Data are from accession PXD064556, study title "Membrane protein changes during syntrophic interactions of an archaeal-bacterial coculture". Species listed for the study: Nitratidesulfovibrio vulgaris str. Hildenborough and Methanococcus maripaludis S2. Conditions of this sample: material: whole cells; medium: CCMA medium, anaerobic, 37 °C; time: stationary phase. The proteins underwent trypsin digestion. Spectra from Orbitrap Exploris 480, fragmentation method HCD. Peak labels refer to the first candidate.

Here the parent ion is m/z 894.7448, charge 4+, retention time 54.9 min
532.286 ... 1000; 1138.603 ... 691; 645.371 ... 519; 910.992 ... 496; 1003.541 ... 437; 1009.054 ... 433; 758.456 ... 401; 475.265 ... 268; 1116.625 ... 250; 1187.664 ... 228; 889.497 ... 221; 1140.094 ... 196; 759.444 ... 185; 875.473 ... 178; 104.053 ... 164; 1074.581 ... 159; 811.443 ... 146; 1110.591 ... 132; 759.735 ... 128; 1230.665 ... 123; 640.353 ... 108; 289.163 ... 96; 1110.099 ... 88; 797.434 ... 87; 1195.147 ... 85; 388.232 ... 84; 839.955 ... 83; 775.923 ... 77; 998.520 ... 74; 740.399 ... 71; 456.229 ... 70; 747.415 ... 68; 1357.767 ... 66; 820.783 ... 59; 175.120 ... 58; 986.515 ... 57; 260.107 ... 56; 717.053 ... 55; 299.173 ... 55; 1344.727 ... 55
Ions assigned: 175.120 [y1], 289.163 [y2], 388.232 [y3], 475.265 [y4], 532.286 [y5], 645.371 [y6], 758.456 [y7], 889.497 [y8], 1003.541 [y9], 1116.625 [y10], 1187.664 [y11], 1357.767 [y13], 747.415 [b14++], 775.923 [b15++], 811.443 [b16++], 839.955 [b17++], 875.473 [b18++], 910.992 [b19++], 1009.054 [b21++], 1074.581 [b22++], 1110.099 [b23++], 740.399 [b23+++], 1138.603 [b24++], 1195.147 [b25++], 1230.665 [b26++], 820.783 [b26+++], 986.515 [y9-NH3], 260.107 [int MAG], 299.173 [int ALN], 456.229 [int PVMAG], 104.053 [immonium M], 1110.591 [b23++ M+1]
Shortlist:
- AKHPLVIVGSEFSQGAGAAPVMAGIALNMLLGSVNR (prob. 99%)
Chemical formula: C158H263N45O45S2 | Precursor mass error: +10.8 ppm | Matched intensity: 89% | Cleavages seen: 21 of 35 | From protein: Menaquinone reductase, molybdopterin-binding-like subunit (qrcB, Q72E84) | Residues: 324-359 | Residues whose order the peaks leave open: A1-Q14, P20-V21